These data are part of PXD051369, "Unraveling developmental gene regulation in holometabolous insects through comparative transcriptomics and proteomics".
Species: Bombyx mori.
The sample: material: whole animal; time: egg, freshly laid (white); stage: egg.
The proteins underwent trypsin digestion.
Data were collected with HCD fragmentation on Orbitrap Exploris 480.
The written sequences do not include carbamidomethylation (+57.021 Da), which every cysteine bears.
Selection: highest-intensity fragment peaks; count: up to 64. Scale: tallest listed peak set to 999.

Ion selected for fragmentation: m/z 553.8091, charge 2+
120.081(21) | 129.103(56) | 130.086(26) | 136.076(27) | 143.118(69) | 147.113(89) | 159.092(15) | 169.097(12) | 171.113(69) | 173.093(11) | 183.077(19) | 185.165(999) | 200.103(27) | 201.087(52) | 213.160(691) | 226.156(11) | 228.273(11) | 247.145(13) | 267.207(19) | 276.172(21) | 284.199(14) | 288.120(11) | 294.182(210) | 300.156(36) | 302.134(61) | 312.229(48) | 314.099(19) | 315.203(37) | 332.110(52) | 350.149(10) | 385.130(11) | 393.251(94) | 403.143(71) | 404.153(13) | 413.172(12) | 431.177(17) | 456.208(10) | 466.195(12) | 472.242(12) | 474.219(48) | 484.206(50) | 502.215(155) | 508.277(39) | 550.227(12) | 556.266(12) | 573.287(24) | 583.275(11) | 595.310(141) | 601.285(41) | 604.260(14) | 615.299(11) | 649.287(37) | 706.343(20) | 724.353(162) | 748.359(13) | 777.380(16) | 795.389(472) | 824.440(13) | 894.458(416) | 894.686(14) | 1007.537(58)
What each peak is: {"120.081": "Imm-F", "129.103": "y1-H2O", "130.086": "y1-NH3", "143.118": "internal VA-CO", "147.113": "y1", "171.113": "internal VA", "173.093": "internal AE-CO", "183.077": "internal AE-H2O", "185.165": "a2", "201.087": "internal AE", "213.160": "b2", "247.145": "internal VF", "276.172": "y2-H2O", "284.199": "internal LVA", "288.120": "internal AES", "294.182": "y2", "300.156": "internal VAE", "302.134": "internal SDV", "312.229": "b3", "314.099": "internal ESD-H2O", "332.110": "internal ESD", "393.251": "y3", "431.177": "internal ESDV", "508.277": "y4", "595.310": "y5", "706.343": "y6-H2O", "724.353": "y6", "777.380": "y7-H2O", "795.389": "y7", "894.458": "y8", "1007.537": "y9"}
Suggested sequence: VLVAESDVFK (prob. 0.99)
Monoisotopic mass: 1105.6019 Da
Explained intensity: 84%
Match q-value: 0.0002
Protein: Electron transfer flavoprotein subunit alpha (A0A8R2LUX5)
Residues: 75-84
Organism: Bombyx mori
Precursor neutral mass: 1105.604 Da
Order not shown by the fragments: none